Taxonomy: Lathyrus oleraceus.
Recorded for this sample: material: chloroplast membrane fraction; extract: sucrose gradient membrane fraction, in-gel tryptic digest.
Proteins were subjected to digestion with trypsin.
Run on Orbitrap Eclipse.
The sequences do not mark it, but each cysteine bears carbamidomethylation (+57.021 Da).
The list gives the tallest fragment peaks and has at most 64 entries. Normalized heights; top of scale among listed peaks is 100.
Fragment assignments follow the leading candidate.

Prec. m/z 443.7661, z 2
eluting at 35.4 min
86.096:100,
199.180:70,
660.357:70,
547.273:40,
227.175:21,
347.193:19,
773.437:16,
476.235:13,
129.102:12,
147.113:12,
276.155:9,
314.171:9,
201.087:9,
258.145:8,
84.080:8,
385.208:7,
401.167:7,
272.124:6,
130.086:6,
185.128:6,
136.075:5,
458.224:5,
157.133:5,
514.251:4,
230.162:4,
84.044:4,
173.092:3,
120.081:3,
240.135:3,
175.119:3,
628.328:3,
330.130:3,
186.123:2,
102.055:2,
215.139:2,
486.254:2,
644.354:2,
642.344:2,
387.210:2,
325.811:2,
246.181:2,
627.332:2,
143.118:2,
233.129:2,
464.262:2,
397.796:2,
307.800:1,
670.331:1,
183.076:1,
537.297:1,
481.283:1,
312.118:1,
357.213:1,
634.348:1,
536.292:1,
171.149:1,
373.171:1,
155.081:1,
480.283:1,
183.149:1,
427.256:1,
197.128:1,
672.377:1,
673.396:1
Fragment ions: y1 +K 147.113; y2 +E 276.155; y3 +A 347.193; y4 +E 476.235; y5 +A 547.273; y6 +I 660.357; y7 +L 773.437; b2 +LL 227.175; y1-H2O 129.102; y1-NH3 130.086; y2-H2O 258.145; y4-H2O 458.224; y6-H2O 642.344; a2 199.180; int. IA-CO 157.133; int. AE-CO 173.092; int. AE-H2O 183.076; int. IA 185.128; int. AE 201.087; int. AEA 272.124; int. EAE-H2O 312.118; int. IAE 314.171; int. EAE 330.130; int. IAEA 385.208; int. AEAE 401.167; int. LIAE 427.256; E-H2O immonium 84.044; K-NH3 immonium 84.080; L/I immonium 86.096; E immonium 102.055
Suggested sequence: LLIAEAEK
Reliability: secure, 99%
Modifications: none | Mass error: +0.6 ppm | Cleavages seen: 7 of 7 | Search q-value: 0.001 | Source protein: Nuclease associated modular domain-containing protein (KIW84_030010, A0A9D4XM27) | Residues whose order the peaks leave open: none